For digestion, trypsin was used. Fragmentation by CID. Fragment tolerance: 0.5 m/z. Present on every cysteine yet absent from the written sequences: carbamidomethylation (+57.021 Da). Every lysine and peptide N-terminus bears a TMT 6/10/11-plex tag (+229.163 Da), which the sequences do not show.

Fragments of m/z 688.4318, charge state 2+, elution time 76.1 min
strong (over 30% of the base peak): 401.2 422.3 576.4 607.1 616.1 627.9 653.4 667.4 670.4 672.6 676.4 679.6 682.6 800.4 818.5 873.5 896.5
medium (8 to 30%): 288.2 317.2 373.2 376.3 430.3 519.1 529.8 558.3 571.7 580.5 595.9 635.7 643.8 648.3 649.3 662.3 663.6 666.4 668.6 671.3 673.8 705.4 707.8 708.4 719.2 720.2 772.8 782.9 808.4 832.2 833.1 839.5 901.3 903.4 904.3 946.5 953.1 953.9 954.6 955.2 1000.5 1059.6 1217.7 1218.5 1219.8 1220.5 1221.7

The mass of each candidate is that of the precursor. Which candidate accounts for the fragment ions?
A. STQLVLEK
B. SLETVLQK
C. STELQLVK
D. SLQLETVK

D - SLQLETVK.

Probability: 99%
Ions assigned: 317.2 b(1), 376.3 y(1), 430.3 b(2), 558.3 b(3), 576.4 y(3), 653.4 b(4)-18, 679.6 parent-18(2+), 705.4 y(4), 800.4 b(5), 818.5 y(5), 946.5 y(6), 1000.5 b(7), 1059.6 y(7)